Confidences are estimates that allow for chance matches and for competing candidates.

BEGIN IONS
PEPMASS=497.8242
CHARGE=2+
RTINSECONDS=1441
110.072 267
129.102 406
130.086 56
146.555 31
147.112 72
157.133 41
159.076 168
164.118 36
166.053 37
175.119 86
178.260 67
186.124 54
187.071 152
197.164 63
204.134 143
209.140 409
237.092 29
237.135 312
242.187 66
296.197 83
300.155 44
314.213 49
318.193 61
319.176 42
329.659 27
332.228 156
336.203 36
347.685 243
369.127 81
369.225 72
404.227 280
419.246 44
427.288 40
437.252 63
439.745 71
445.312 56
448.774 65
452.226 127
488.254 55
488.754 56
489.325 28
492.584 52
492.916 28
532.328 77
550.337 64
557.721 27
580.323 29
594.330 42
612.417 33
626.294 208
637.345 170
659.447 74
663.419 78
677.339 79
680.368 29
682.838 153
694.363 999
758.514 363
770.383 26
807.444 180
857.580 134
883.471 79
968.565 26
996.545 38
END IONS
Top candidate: HVVTIIKGK (firm)
Formula: C46H83N13O11
Calculated mass: 993.6335 Da
Precursor error: +0.3 ppm
Share of listed intensity explained: 40%
Backbone bonds with an ion: 8 of 8
Protein match: Protein arginine N-methyltransferase 1 (PRMT1, Q99873)
Order taken from the database: none
Explained peaks: {"209.14": "a2+", "129.10": "y1-H2O+", "758.51": "y7+", "237.14": "b2+", "110.07": "H immonium", "332.23": "y3+", "204.13": "y2+", "857.58": "y8+", "663.42": "b6+", "532.33": "b5-H2O+", "659.45": "y6+", "147.11": "y1+", "550.34": "b5+", "437.25": "b4+", "318.19": "b3-H2O+", "445.31": "y4+", "130.09": "y1-NH3+", "186.12": "y2-H2O+", "419.25": "b4-H2O+", "336.20": "b3+"}

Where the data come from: The sample comes from Homo sapiens. There was no protease digestion in this experiment. Note that fragmentation was by HCD.